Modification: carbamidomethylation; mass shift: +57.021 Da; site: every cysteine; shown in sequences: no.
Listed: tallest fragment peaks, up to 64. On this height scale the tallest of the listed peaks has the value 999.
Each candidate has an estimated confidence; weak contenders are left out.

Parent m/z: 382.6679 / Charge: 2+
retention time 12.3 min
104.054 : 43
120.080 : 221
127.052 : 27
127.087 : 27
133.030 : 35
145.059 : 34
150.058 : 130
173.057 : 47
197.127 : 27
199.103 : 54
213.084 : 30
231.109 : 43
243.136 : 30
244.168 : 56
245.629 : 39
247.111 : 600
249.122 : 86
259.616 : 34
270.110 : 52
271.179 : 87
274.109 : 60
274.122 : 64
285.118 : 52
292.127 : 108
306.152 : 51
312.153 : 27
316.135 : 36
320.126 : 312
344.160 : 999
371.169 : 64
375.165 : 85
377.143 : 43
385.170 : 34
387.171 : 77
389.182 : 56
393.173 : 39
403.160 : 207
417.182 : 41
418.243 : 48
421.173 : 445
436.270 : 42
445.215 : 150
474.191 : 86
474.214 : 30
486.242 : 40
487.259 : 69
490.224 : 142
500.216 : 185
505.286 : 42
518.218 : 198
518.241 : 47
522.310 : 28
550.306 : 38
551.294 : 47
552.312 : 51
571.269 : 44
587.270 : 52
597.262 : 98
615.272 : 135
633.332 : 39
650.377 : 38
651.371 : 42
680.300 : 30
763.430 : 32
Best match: DGFTPPM
P(correct): 0.90
Not ruled out: none in contention
Monoisotopic mass: 763.3211 Da
Precursor mass error: +0.2 ppm
Share of listed intensity explained: 65%
Bond coverage: 5 of 6
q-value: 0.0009
Precursor neutral mass: 763.321 Da
Fragment annotation: 150.058 -> y1+, 247.111 -> y2+, 344.160 -> y3+, 445.215 -> y4+, 173.057 -> b2+, 320.126 -> b3+, 421.173 -> b4+, 518.218 -> b5+, 615.272 -> b6+, 403.160 -> b4-H2O+, 500.216 -> b5-H2O+, 597.262 -> b6-H2O+, 145.059 -> a2+, 292.127 -> a3+, 393.173 -> a4+, 249.122 -> int. FT, 104.054 -> Imm-M, 120.080 -> Imm-F

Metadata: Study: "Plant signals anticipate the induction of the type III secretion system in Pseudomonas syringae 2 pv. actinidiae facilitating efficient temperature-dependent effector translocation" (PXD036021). Organism: Pseudomonas syringae. enzyme=trypsin. Instrument = TripleTOF 5600.